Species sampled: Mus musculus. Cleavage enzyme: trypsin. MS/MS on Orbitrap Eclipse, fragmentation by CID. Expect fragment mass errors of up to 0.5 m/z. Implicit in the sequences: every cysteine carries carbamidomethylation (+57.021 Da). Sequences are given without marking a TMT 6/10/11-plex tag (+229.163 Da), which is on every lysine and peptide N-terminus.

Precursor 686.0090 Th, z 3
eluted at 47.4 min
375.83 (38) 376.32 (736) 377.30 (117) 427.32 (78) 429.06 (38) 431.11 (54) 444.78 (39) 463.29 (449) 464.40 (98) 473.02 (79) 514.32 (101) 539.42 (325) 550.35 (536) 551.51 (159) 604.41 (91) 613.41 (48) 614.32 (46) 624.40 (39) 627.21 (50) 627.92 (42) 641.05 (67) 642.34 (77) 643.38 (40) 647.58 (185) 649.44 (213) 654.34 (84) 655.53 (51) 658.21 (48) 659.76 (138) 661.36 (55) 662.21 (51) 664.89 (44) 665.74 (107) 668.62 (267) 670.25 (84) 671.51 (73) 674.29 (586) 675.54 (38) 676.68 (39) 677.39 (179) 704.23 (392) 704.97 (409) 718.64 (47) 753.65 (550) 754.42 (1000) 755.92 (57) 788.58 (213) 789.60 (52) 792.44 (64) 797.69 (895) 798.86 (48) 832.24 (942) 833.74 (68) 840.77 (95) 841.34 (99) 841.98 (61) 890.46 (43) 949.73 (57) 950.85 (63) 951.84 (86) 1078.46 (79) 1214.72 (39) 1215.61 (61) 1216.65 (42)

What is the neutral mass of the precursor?
2055.005 Da; that is (m/z − 1.00728) times 3.

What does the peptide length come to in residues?
It has 15 residues.

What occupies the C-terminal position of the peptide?
K (lysine).

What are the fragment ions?
376.32 is y1+, 463.29 is y2+, 550.35 is y3+, 649.44 is y4+, 890.46 is b6+, 1078.46 is b8+, 604.41 is b9++, 668.62 is b10++, 704.23 is b11++, 753.65 is b12++, 797.69 is b13++, 841.34 is b14++, 642.34 is b4-H2O+, 659.76 is b10-H2O++, 788.58 is b13-H2O++, 832.24 is b14-H2O++, 377.30 is y1+ isotope, 464.40 is y2+ isotope, 551.51 is y3+ isotope, 643.38 is b4-H2O+ isotope

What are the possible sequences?
TEEATEGMEEAVSSK
Est. probability: 0.99

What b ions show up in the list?
b6, b8, b9, b10, b11, b12, b13 and b14.

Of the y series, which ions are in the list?
y1, y2, y3 and y4.

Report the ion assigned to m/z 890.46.
That peak, m/z 890.46, is b6+: the first 6 residues (TEEATE), charge 1+.